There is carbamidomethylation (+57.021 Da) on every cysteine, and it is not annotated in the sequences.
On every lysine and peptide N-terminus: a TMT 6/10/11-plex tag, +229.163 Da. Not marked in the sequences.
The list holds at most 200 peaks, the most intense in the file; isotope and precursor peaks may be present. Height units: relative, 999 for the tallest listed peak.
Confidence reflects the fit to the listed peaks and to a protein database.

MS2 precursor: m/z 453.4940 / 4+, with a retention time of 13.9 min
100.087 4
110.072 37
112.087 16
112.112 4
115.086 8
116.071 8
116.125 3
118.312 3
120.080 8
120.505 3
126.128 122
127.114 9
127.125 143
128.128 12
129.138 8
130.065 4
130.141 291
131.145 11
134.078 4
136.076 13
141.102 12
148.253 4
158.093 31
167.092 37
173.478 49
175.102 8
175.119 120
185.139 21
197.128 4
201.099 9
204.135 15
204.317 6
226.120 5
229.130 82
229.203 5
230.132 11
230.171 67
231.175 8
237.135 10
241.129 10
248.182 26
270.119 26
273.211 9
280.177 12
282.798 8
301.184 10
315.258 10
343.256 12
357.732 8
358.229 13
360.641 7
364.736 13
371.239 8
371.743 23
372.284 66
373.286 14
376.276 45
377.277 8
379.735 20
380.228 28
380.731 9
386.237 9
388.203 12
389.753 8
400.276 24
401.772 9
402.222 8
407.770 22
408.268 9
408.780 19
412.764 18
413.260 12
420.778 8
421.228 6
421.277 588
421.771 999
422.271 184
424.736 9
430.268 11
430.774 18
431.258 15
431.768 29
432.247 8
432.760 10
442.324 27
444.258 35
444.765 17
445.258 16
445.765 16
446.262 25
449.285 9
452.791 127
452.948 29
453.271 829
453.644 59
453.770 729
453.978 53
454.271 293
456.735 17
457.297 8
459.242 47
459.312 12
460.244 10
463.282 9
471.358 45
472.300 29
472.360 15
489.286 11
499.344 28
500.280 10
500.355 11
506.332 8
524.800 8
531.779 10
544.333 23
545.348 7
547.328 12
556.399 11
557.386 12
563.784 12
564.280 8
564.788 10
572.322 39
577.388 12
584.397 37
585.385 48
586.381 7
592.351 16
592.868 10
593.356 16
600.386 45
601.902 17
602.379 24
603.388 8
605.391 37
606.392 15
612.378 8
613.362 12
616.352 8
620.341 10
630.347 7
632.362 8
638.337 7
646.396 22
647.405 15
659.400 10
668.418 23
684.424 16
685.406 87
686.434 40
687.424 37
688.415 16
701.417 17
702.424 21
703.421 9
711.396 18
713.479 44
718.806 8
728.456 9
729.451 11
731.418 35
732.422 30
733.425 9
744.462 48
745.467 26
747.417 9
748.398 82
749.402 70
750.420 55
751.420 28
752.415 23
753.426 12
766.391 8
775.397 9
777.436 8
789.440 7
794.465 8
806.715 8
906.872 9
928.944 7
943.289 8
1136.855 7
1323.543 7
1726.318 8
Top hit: DGGLLDVHHDM[+15.9949]K (confidence 0.90)
Elemental formula: C72[13C]8H129N19[15N]2O24S | Bond coverage: 8 of 11 | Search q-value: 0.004 | Order not fixed by the main ion series: D1-G2, D6-V7, D10-M11
Peak identities: 110.072 [imm H], 126.128 [reporter], 127.125 [reporter], 128.128 [reporter], 129.138 [reporter], 130.141 [reporter], 131.145 [reporter], 230.171 [intact tag], 231.175 [intact tag iso1], 376.276 [y1], 377.277 [y1 iso1], 388.203 [y4^2], 402.222 [b2], 424.736 [y5-CH4SO^2], 456.735 [y5^2], 459.242 [b3], 459.312 [y2-CH4SO], 460.244 [b3 iso1], 531.779 [y7-CH4SO^2], 544.333 [a4], 563.784 [y7^2], 572.322 [b4], 620.341 [y3-H2O], 638.337 [y3], 685.406 [b5], 711.396 [y4-CH4SO], 775.397 [y4]

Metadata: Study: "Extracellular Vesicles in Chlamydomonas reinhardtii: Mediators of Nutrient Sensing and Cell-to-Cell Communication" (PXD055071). Origin (species): Chlamydomonas reinhardtii. Experimental condition: material: extracellular vesicles from culture medium. Cleavage enzyme: trypsin. MS/MS on Orbitrap Fusion, fragmentation by HCD.